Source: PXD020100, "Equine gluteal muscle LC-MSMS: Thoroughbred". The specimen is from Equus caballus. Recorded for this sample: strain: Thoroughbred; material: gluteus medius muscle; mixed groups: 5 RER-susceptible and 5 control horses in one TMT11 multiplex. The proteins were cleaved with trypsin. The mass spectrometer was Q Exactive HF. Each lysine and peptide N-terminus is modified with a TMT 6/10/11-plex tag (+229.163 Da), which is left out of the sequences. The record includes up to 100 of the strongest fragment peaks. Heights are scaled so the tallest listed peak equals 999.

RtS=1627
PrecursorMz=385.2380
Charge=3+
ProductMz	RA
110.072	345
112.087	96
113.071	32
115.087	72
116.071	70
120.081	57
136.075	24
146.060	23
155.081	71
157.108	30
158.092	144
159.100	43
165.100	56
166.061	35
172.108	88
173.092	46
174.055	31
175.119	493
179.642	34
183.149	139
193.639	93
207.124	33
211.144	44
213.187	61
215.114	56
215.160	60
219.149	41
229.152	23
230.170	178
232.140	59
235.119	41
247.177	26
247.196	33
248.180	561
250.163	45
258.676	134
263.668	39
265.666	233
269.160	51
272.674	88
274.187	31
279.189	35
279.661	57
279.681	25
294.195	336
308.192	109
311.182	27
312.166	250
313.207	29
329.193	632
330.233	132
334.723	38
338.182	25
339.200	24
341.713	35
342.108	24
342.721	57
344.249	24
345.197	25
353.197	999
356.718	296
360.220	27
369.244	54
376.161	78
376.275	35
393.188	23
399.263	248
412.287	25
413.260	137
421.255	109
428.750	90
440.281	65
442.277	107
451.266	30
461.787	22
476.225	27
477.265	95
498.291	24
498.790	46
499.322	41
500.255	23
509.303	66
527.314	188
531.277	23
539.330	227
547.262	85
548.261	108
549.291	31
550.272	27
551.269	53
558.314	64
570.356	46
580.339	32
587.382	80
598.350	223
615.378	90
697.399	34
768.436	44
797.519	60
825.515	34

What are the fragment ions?
R-NH3 immonium at 112.087, y1-H2O+ at 157.108, y1-NH3+ at 158.092, y3++ at 165.100, y1+ at 175.119, b1++ at 193.639, y2-NH3+ at 215.114, intact tag at 230.170, y2+ at 232.140, b3-H2O++ at 263.668, b3++ at 272.674, b4++ at 308.192, y3-H2O+ at 311.182, y3-NH3+ at 312.166, y3+ at 329.193, b5++ at 356.718, b6++ at 413.260, b2-NH3+ at 440.281, y4+ at 442.277, b7++ at 461.787, b3-NH3+ at 527.314, y5+ at 539.330, a4+ at 587.382, b4-NH3+ at 598.350, b4+ at 615.378, y7+ at 697.399, y8+ at 768.436, a6+ at 797.519, b6+ at 825.515

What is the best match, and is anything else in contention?
1) RASAPLPGR, near certain